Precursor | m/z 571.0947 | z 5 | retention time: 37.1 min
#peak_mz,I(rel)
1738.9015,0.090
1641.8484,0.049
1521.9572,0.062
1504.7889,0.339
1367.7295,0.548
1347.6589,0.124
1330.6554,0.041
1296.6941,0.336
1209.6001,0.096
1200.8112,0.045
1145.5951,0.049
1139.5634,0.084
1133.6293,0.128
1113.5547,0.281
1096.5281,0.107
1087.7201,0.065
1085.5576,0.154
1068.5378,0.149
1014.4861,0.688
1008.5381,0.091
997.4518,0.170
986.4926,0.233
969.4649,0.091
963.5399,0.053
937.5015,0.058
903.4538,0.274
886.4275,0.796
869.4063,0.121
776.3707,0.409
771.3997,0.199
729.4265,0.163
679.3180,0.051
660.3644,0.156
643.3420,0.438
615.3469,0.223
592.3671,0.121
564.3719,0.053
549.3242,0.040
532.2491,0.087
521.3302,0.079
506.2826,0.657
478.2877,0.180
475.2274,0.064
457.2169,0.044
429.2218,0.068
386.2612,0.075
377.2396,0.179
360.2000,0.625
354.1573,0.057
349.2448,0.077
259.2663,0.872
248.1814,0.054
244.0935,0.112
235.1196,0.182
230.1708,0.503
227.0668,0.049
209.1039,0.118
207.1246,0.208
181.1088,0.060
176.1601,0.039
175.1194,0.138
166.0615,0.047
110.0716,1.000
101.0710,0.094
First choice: (+229.16)-FEHQDQVPHHAYK(+229.16)PFGN(+0.98)GQR
Reliability: 99%
Other contenders: nothing close
Modified residues: a TMT 6/10/11-plex tag on the N-terminus, a TMT 6/10/11-plex tag on K13 and deamidation on N17; Elemental formula: C123[13C]8H189N35[15N]2O35; Calculated monoisotopic mass: 2850.4356 Da; Mass error: +0.5 ppm; Share of listed intensity explained: 80%; Bonds covered: 18 of 19; Protein match: Bifunctional cytochrome P450/NADPH--P450 reductase 1 (cypD, O08394); Position in protein: 382-401; Species: Bacillus subtilis; Order not shown by the fragments: G18-Q19
Assigned peaks:
ion	m/z
y1	175.1194
y3	360.2000
y4	475.2274
y5	532.2491
y6	679.3180
y7	776.3707
y8	1133.6293
y9	1296.6941
y10	1367.7295
y11	1504.7889
y12	1641.8484
y13	1738.9015
b1	377.2396
b2	506.2826
b3	643.3420
b4	771.3997
b5	886.4275
b6	1014.4861
b7	1113.5547
b9	1347.6589
y4-H2O	457.2169
b5-NH3	869.4063
b6-NH3	997.4518
b7-NH3	1096.5281
a1	349.2448
a2	478.2877
a3	615.3469
a6	986.4926
a7	1085.5576
internal-HA-CO	181.1088
internal-PH-CO	207.1246
internal-HA	209.1039
internal-PH	235.1196
internal-QD	244.0935
internal-YK(+229.16)	521.3302
internal-AYK(+229.16)	592.3671
internal-HAYK(+229.16)	729.4265
internal-PHHAYK(+229.16)	963.5399
Imm-Q	101.0710
Imm-H	110.0716
whole tag	230.1708

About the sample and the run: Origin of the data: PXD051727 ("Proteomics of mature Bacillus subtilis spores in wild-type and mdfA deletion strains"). The sample was sourced from Bacillus subtilis PY79. Conditions of this sample: strain: PY79; material: mature spores; extract: high pH reversed-phase peptide fraction; fraction: 4. Protease for the digest: trypsin. Instrument: Orbitrap Fusion.